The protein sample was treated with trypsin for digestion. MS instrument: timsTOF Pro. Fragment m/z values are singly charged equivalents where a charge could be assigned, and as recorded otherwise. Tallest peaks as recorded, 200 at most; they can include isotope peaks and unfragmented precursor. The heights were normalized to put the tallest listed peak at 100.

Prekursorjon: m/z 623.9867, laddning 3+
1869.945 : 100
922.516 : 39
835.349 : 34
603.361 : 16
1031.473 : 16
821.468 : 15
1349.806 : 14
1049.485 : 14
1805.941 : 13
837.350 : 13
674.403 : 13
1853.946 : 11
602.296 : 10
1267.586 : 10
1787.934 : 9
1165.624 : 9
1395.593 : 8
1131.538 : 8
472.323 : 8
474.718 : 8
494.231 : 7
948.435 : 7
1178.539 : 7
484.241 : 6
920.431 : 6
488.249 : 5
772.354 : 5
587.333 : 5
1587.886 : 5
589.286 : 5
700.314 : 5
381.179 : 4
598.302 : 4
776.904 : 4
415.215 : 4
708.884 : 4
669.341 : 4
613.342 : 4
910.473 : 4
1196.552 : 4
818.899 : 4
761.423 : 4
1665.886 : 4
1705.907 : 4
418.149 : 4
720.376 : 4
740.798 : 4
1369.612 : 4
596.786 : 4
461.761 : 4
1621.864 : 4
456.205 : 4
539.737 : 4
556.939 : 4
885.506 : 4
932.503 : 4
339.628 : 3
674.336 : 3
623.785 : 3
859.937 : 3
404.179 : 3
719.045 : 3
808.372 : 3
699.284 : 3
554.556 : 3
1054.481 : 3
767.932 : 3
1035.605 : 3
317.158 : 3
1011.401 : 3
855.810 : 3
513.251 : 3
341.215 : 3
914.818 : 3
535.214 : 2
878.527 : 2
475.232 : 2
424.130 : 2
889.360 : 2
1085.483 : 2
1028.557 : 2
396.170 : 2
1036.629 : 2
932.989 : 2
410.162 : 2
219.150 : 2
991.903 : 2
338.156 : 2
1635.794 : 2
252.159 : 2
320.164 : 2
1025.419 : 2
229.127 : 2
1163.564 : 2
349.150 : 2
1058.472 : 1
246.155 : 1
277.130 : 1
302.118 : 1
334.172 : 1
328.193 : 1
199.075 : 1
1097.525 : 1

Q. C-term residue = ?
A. Arginine, written R.

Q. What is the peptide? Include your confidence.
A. {"GM(+15.99)LHQDHITFAMLLAR": "secure"}

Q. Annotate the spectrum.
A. 246.155 = y2; 472.323 = y4; 603.361 = y5; 674.403 = y6; 821.468 = y7; 922.516 = y8; 461.761 = y8 2+; 1035.605 = y9; 776.904 = y13 2+; 1665.886 = y14; 835.349 = b7; 948.435 = b8; 474.718 = b8 2+; 1049.485 = b9; 1196.552 = b10; 1267.586 = b11; 229.127 = y2-NH3; 1031.473 = b9-H2O; 1178.539 = b10-H2O; 1869.945 = precursor; 494.231 = int LHQD

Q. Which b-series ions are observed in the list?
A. b7, b8, b9, b10 and b11.

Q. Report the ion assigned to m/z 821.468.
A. That peak, m/z 821.468, is y7: the last 7 residues (FAMLLAR), charge 1+.

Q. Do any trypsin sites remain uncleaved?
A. None were missed.

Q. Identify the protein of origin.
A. Cytoplasmic dynein 1 heavy chain 1 (Dync1h1, Q9JHU4), residues 3872 to 3887.